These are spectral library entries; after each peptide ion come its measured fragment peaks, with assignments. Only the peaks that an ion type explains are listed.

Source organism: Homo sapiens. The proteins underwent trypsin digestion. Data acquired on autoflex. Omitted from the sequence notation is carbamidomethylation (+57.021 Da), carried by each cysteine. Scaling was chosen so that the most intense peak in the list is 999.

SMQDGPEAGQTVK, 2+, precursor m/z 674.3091
[415.221,240][y(8)^2] [532.311,670][y(5)] [556.268,611][y(11)-18^2] [565.275,320][y(11)^2] [599.209,305][b(6)-17] [603.347,288][y(6)]
[816.311,261][b(8)] [829.436,611][y(8)] [886.460,999][y(9)] [1001.497,486][y(10)]
Confidence: 99%

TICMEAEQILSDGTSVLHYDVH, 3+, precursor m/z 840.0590
[255.144,383][y(2)] [292.076,217][internal CM] [375.170,666][b(3)] [421.120,261][internal CME] [534.202,141][internal ICME] [635.252,331][b(5)]
[665.305,327][y(12)^2] [665.802,386][y(12)^2 iso1] [670.288,453][y(5)] [721.850,497][y(13)^2] [722.352,540][y(13)^2 iso1] [768.680,694][y(20)^3]
[778.391,157][y(14)^2] [783.372,290][y(6)] [833.905,254][y(15)-17^2] [842.411,146][y(15)^2] [842.920,190][y(15)^2 iso1] [906.945,315][y(16)^2]
[942.452,400][y(17)^2] [942.961,530][y(17)^2 iso1] [998.473,131][y(18)-17^2] [1006.976,460][y(18)^2] [1007.481,837][y(18)^2 iso1] [1072.491,776][y(19)^2]
[1127.553,242][y(10)] [1152.514,999][y(20)^2] [1242.569,184][y(11)] [1329.619,141][y(12)]
Confidence: 99%